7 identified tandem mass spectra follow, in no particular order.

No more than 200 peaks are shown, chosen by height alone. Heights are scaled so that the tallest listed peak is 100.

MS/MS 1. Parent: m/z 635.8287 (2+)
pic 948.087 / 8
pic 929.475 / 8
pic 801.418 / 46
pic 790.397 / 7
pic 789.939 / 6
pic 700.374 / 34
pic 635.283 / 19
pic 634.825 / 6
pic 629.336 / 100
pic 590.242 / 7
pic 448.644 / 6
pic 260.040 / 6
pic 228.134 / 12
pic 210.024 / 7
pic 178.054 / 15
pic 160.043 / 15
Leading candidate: LNNQTAPSGNVR
How sure: 90%
Other possibilities: nothing close
Calculated monoisotopic mass: 1269.6426 Da
Precursor error: +0.2 ppm
Matched intensity: 66%
Bonds covered: 5 of 11
Precursor neutral mass: 1269.643 Da
Matched peaks:
  629.336 y6
  700.374 y7 +A
  801.418 y8 +T
  929.475 y9 +Q
  228.134 b2 +LN

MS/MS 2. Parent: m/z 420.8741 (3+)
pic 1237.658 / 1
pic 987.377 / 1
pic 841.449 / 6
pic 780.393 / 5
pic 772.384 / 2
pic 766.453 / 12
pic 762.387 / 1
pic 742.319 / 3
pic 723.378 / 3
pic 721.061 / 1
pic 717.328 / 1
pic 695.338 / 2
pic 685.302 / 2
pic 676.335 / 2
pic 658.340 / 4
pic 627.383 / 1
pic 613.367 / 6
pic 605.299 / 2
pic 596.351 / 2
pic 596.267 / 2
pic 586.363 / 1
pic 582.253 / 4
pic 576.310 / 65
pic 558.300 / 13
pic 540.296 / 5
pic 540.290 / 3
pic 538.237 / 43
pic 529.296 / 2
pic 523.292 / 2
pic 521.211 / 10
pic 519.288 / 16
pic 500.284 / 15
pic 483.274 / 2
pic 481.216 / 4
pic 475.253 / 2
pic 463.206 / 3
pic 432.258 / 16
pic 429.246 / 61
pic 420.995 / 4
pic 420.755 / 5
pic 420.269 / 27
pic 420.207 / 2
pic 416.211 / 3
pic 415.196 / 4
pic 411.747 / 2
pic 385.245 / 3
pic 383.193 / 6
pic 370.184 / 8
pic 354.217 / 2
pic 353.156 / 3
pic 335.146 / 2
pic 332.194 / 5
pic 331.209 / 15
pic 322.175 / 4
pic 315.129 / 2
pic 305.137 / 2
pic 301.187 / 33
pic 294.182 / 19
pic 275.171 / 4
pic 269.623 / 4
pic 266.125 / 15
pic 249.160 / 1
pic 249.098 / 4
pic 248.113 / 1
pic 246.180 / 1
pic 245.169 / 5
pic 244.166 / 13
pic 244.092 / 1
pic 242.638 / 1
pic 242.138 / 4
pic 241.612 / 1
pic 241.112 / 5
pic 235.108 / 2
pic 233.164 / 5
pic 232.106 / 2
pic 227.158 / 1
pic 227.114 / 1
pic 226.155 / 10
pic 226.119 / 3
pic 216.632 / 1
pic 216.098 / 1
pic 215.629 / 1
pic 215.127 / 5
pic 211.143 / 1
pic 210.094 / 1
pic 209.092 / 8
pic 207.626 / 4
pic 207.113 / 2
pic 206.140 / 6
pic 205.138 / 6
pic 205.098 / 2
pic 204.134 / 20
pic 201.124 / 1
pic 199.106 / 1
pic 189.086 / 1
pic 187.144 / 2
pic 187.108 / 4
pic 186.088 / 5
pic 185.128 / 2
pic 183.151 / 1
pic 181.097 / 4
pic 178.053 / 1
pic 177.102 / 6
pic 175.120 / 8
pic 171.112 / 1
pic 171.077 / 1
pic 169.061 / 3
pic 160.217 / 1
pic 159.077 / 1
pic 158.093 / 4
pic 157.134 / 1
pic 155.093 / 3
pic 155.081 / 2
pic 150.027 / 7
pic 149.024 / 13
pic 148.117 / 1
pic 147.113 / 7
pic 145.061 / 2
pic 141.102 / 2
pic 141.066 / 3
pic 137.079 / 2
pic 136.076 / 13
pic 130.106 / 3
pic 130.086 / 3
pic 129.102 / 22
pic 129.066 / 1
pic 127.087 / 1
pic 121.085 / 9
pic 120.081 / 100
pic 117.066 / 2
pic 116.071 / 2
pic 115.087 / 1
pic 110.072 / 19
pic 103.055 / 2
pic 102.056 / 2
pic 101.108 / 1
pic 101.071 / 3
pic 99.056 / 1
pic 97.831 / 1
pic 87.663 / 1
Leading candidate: HQSQGFGSTGVR
How sure: 99%
Other possibilities: nothing close
Calculated monoisotopic mass: 1259.6007 Da
Precursor error: -0.2 ppm
Matched intensity: 46%
Bonds covered: 9 of 11
Precursor neutral mass: 1259.600 Da
Matched peaks:
  175.120 y1 +R
  331.209 y3 +GV
  432.258 y4 +T
  216.632 y4++
  519.288 y5 +S
  576.310 y6 +G
  723.378 y7 +F
  780.393 y8 +G
  266.125 b2 +HQ
  353.156 b3 +S
  481.216 b4 +Q
  241.112 b4++
  538.237 b5 +G
  269.623 b5++
  685.302 b6 +F
  742.319 b7 +G
  158.093 y1-NH3
  207.626 y4-H2O++
  558.300 y6-H2O
  762.387 y8-H2O
  248.113 b2-H2O
  249.098 b2-NH3
  335.146 b3-H2O
  463.206 b4-H2O
  232.106 b4-H2O++
  521.211 b5-NH3
  415.196 parent-NH3+++
  117.066 int GS-CO
  141.066 int TG-H2O
  145.061 int GS
  159.077 int TG
  171.077 int ST-H2O
  177.102 int GF-CO
  186.088 int QG
  189.086 int ST
  205.098 int GF
  216.098 int QS
  101.071 imm. Q
  110.072 imm. H
  120.081 imm. F
  121.085 imm. F 13C
  241.612 b4++ 13C

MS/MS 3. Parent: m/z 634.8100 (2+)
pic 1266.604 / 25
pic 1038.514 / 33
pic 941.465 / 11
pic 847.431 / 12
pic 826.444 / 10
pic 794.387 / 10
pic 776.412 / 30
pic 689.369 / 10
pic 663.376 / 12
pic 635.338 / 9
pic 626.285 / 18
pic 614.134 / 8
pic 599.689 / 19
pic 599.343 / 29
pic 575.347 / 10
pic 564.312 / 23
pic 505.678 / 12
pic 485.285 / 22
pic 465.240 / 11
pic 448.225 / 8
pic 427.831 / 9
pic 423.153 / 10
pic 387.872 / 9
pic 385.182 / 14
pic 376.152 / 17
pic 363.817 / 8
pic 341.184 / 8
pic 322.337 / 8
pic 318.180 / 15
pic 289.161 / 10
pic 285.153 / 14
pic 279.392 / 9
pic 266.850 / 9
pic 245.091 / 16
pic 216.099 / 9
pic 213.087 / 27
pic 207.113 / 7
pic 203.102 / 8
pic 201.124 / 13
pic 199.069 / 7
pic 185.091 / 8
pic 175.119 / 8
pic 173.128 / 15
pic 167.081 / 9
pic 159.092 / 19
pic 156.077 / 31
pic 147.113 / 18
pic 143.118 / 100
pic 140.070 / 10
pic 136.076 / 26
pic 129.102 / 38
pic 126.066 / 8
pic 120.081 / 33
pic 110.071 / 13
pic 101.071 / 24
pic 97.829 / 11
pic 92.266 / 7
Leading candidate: ETPDYVVFNGK
How sure: 99%
Other possibilities: nothing close
Calculated monoisotopic mass: 1267.6085 Da
Precursor error: -2.4 ppm
Matched intensity: 31%
Bonds covered: 8 of 10
Precursor neutral mass: 1267.605 Da
Matched peaks:
  147.113 y1 +K
  318.180 y3 +NG
  465.240 y4 +F
  564.312 y5 +V
  663.376 y6 +V
  826.444 y7 +Y
  941.465 y8 +D
  1038.514 y9 +P
  129.102 y1-H2O
  448.225 y4-NH3
  213.087 b2-H2O
  203.102 a2
  626.285 parent-NH3++
  120.081 imm. F
  136.076 imm. Y

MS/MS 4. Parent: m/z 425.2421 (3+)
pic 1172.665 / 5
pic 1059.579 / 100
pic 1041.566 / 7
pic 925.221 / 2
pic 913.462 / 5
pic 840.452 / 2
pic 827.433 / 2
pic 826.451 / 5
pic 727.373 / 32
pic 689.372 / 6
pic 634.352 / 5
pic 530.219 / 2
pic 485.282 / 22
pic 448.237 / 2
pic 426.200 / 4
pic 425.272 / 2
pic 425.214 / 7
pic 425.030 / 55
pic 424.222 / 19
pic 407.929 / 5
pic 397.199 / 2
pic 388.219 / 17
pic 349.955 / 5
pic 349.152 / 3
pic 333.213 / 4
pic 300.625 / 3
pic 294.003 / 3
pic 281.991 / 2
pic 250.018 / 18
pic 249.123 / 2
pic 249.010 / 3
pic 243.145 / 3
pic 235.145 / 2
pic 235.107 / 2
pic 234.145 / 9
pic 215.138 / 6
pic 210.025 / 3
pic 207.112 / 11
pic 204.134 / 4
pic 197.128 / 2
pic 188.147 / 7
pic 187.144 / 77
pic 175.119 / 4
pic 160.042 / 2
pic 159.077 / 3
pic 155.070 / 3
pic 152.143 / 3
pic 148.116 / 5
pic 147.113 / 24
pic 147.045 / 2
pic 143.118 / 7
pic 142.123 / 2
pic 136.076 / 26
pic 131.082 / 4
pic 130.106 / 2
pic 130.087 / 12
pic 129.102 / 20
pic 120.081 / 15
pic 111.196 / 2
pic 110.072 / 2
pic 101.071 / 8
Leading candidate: TIGSRPLTDVSK
How sure: 99%
Other possibilities: nothing close
Calculated monoisotopic mass: 1272.7038 Da
Precursor error: +0.6 ppm
Matched intensity: 46%
Bonds covered: 6 of 11
Precursor neutral mass: 1272.704 Da
Matched peaks:
  147.113 y1 +K
  234.145 y2 +S
  333.213 y3 +V
  448.237 y4 +D
  1059.579 y10
  1172.665 y11 +I
  215.138 b2 +TI
  129.102 y1-H2O
  130.087 y1-NH3
  1041.566 y10-H2O
  197.128 b2-H2O
  187.144 a2
  130.106 y1-H2O 13C
  148.116 y1 13C
  188.147 a2 13C
  235.145 y2 13C

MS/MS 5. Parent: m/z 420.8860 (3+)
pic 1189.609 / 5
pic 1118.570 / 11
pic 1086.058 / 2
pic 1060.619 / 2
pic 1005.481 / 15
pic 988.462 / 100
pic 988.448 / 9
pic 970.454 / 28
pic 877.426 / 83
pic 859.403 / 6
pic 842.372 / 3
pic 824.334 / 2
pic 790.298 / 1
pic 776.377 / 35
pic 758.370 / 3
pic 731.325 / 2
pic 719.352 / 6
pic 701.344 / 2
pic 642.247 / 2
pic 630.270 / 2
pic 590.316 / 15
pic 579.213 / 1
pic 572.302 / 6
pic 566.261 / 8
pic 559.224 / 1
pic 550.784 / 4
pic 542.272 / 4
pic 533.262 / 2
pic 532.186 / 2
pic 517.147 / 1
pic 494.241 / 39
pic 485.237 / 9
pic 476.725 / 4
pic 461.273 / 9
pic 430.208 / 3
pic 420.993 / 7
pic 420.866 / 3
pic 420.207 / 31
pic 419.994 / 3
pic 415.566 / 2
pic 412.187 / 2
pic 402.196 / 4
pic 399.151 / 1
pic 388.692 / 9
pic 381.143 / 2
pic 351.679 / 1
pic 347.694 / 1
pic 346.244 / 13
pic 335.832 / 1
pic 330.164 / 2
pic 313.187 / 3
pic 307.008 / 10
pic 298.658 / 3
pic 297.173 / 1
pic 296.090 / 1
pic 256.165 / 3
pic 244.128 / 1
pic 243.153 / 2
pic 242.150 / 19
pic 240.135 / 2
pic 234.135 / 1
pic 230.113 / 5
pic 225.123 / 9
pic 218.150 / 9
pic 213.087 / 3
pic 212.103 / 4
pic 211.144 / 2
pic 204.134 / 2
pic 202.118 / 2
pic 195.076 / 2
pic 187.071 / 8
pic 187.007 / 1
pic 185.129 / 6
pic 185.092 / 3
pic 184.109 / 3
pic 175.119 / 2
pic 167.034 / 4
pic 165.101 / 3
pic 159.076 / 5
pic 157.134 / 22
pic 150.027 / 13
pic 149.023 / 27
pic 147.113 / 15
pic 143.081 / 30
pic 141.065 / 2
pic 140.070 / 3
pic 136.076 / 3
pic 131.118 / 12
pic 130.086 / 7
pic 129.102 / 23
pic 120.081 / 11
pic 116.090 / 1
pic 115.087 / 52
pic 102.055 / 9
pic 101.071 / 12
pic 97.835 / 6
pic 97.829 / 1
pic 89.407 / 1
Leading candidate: AAIQTGEEDKAK
How sure: 99%
Other possibilities: nothing close
Calculated monoisotopic mass: 1259.6357 Da
Precursor error: +0.3 ppm
Matched intensity: 68%
Bonds covered: 11 of 11
From protein: Tetratricopeptide repeat-containing protein (SAMN05444388_10615, A0A1M5PRA7)
Location: 879-890
Precursor neutral mass: 1259.636 Da
Matched peaks:
  147.113 y1 +K
  218.150 y2 +A
  346.244 y3 +K
  461.273 y4 +D
  590.316 y5 +E
  719.352 y6 +E
  776.377 y7 +G
  388.692 y7++
  877.426 y8 +T
  1005.481 y9 +Q
  335.832 y9+++
  1118.570 y10 +I
  1189.609 y11 +A
  143.081 b2 +AA
  256.165 b3 +I
  129.102 y1-H2O
  130.086 y1-NH3
  572.302 y5-H2O
  701.344 y6-H2O
  758.370 y7-H2O
  430.208 y8-H2O++
  988.462 y9-NH3
  494.241 y9-H2O++
  550.784 y10-H2O++
  115.087 a2
  141.065 int TG-H2O
  157.134 int AI-CO
  159.076 int TG
  185.129 int AI
  187.071 int GE
  202.118 int QT-CO
  212.103 int QT-H2O
  230.113 int QT
  242.150 int IQ
  244.128 int DK
  313.187 int AIQ
  101.071 imm. Q
  102.055 imm. E
  116.090 a2 13C
  243.153 int IQ 13C

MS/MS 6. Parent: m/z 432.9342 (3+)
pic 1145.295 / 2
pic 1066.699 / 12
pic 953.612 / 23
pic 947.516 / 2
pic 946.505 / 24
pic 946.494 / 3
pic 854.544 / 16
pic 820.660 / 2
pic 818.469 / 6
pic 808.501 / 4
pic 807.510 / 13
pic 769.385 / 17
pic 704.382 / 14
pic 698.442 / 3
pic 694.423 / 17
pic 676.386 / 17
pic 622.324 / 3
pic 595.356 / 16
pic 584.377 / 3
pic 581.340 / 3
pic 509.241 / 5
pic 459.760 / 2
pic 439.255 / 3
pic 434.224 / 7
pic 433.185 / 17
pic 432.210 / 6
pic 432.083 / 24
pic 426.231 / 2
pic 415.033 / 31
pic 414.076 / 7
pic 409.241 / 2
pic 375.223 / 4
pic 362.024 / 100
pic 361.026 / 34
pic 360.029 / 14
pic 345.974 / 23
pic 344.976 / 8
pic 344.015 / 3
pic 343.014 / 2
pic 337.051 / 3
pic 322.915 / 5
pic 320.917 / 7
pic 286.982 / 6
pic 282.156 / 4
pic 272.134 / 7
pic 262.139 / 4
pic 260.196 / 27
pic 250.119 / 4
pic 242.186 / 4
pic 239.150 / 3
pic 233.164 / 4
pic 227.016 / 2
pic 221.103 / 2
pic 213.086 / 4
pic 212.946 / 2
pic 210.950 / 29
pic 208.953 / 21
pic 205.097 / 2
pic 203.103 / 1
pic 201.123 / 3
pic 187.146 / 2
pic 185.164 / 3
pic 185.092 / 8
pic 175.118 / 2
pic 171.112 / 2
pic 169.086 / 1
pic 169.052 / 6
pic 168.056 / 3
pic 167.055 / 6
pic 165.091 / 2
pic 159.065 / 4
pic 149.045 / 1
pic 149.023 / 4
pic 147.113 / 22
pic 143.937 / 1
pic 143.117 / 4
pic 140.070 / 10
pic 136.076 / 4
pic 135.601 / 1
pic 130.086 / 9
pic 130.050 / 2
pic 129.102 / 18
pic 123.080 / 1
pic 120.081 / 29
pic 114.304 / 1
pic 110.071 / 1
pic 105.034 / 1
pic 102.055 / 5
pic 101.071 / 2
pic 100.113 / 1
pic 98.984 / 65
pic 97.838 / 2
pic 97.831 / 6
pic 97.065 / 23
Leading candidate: ETLVRPLLDLK
How sure: 99%
Other possibilities: nothing close
Calculated monoisotopic mass: 1295.7813 Da
Precursor error: -0.4 ppm
Matched intensity: 17%
Bonds covered: 8 of 10
From protein: Polysaccharide lyase (BKM63_19795, A0A1J7CF96)
Location: 559-569
Precursor neutral mass: 1295.781 Da
Matched peaks:
  147.113 y1 +K
  260.196 y2 +L
  375.223 y3 +D
  698.442 y6 +PLL
  854.544 y7 +R
  953.612 y8 +V
  1066.699 y9 +L
  584.377 y10++ +T
  129.102 y1-H2O
  130.086 y1-NH3
  242.186 y2-H2O
  213.086 b2-H2O
  581.340 b5-H2O
  102.055 a1
  203.103 a2

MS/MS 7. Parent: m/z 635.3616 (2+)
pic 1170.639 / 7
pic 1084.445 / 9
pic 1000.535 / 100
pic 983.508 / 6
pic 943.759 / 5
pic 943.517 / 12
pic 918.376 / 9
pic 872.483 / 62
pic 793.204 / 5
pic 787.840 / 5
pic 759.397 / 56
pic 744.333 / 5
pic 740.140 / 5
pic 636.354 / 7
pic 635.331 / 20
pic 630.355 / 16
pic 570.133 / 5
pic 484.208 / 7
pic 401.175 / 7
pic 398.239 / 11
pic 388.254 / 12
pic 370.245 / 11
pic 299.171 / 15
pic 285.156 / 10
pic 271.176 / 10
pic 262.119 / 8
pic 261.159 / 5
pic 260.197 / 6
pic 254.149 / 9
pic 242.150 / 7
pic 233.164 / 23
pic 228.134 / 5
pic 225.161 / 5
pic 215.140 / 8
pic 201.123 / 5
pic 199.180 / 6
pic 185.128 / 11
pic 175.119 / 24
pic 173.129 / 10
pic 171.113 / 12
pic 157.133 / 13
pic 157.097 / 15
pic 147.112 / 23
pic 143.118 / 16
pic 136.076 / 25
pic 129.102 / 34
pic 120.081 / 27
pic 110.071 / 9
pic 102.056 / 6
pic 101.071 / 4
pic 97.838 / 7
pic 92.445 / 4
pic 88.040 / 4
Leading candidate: VGIGAIENQQLK
How sure: 99%
Other possibilities: nothing close
Calculated monoisotopic mass: 1268.7089 Da
Precursor error: -0.2 ppm
Matched intensity: 62%
Bonds covered: 10 of 11
Precursor neutral mass: 1268.709 Da
Matched peaks:
  147.112 y1 +K
  260.197 y2 +L
  388.254 y3 +Q
  630.355 y5 +NQ
  759.397 y6 +E
  872.483 y7 +I
  943.517 y8 +A
  1000.535 y9 +G
  1170.639 y11 +GI
  157.097 b2 +VG
  398.239 b5 +IGA
  370.245 y3-H2O
  983.508 y9-NH3
  129.102 a2
  143.118 int GI-CO
  157.133 int AI-CO
  171.113 int GI
  185.128 int AI
  228.134 int GIG
  242.150 int QL
  299.171 int GIGA
  101.071 imm. Q
  102.056 imm. E

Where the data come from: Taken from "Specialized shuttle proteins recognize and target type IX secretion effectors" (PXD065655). In terms of species, the sample is from Flavobacterium johnsoniae. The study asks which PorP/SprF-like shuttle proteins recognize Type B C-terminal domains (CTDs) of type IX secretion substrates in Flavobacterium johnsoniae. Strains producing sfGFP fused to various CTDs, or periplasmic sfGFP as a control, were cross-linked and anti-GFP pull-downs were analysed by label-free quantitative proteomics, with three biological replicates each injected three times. The protein sample was treated with trypsin for digestion. Note that the instrument was Q Exactive Plus. Where isotope peaks gave a fragment's charge, it was converted to its singly charged m/z.